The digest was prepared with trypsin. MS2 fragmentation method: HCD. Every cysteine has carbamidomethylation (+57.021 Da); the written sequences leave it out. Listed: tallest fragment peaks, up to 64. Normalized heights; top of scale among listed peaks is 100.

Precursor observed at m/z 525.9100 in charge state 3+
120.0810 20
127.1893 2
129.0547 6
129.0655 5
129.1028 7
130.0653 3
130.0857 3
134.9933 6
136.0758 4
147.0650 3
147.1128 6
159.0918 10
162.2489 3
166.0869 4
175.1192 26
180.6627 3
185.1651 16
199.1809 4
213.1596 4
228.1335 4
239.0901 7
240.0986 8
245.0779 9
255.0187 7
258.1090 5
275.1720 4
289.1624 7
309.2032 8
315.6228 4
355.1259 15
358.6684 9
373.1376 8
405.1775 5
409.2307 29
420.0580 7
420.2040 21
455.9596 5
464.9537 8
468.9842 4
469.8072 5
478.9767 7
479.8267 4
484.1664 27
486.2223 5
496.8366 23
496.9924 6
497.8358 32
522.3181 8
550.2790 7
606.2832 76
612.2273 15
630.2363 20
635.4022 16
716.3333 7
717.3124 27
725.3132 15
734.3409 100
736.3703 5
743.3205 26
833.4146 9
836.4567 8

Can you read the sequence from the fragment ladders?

Precursor at m/z 525.9100 and 3+, hence neutral mass 1574.708 Da.

y ladder from the C-terminus, baseline water + proton = 19.018:
y1 175.1192: +156.1014 = R
y2 289.1624: +114.0432 = N
y3 420.2040: +131.0416 = M
y4 606.2832: +186.0792 = W
y5 734.3409: +128.0577 = Q
y6 833.4146: +99.0737 = V
MH+ minus the last y ion: 742.30 = unidentified residues

b ladder, starting at 1.007 for a proton, read from the N-terminus:
b2 258.1090: +257.1017 = a mass that would fit A + W, or C(+57.02) + P, or E + Q
b3 373.1376: +115.0286 = D
b5 630.2363: +257.0987 = a mass that would fit A + W, or C(+57.02) + P, or E + Q
b6 743.3205: +113.0842 = L/I

Partial sequence: [gap 257.1017]D[gap 257.0987]LVQWMNR. Read L as L or I.

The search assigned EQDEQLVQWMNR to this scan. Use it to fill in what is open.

257.1017 = EQ (calculated 257.101)
257.0987 = EQ (calculated 257.101)
The whole peptide comes to 1574.715 Da, against 1574.708 measured.

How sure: highly likely
Marked peaks:
159.0918 → imm. W
175.1192 → y1
185.1651 → internal LV-CO
213.1596 → internal LV
228.1335 → internal VQ
240.0986 → b2-H2O
245.0779 → internal DE
258.1090 → b2
289.1624 → y2
355.1259 → b3-H2O
373.1376 → b3
420.2040 → y3
484.1664 → b4-H2O
486.2223 → internal DEQL
606.2832 → y4
612.2273 → b5-H2O
630.2363 → b5
717.3124 → y5-NH3
725.3132 → b6-H2O
734.3409 → y5
743.3205 → b6
833.4146 → y6